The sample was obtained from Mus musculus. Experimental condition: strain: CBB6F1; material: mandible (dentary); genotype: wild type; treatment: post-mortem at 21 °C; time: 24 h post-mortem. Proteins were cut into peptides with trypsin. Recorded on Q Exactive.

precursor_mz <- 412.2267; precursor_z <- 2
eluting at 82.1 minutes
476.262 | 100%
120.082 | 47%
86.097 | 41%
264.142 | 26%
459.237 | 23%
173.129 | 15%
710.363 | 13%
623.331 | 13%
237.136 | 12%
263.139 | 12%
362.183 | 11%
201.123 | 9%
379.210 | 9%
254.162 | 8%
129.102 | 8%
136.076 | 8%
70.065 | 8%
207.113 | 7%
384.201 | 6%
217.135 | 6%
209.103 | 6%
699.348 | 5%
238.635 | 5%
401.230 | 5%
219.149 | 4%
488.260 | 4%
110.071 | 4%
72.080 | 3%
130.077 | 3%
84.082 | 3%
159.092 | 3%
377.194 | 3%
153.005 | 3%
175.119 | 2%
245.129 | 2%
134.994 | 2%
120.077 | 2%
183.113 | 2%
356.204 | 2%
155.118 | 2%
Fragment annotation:
379.210	y3
476.262	y4
238.635	y4^2
623.331	y5
710.363	y6
201.123	b2
362.183	y3-NH3
459.237	y4-NH3
183.113	b2-H2O
173.129	a2
217.135	int. FP-CO
245.129	int. FP
254.162	int. PR
401.230	int. FPR
488.260	int. SFPR
70.065	imm(P)
86.097	imm(L/I)
120.082	imm(F)
Rank 1: LSFPRFG
Probability: 0.95
Elemental formula: C40H58N10O9 | Precursor mass error: +0.0 ppm | Bond coverage: 4 of 6 | Taxon: Mus musculus | Cleavage: one end was not made by the enzyme